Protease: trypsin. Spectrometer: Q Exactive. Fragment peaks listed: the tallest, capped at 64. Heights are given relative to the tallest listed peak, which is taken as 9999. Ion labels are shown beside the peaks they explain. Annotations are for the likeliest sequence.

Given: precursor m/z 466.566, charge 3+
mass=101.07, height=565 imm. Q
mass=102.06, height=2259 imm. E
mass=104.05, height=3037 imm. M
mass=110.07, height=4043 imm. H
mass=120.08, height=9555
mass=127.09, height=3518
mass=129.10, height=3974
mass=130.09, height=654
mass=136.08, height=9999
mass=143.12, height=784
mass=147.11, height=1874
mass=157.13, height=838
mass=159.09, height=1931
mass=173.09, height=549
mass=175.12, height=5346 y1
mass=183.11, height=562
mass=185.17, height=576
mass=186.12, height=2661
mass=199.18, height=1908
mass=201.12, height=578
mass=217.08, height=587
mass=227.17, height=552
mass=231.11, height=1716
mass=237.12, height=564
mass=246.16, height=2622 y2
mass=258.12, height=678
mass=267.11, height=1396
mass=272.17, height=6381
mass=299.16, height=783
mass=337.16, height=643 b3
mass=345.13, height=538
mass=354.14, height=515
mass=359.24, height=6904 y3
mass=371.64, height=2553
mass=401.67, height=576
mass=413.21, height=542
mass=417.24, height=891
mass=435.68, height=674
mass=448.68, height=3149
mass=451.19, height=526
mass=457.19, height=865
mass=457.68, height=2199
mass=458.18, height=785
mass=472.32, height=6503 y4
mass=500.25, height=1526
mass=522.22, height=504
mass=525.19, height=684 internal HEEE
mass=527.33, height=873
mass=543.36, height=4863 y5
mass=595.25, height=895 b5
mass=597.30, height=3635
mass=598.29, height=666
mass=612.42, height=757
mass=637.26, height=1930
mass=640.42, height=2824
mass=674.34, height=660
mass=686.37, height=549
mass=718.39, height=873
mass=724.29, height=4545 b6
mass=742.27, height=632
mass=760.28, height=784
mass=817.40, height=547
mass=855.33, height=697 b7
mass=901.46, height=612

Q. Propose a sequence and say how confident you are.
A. AQHEEEMALLAR [99%]

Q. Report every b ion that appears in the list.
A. b3, b5, b6 and b7.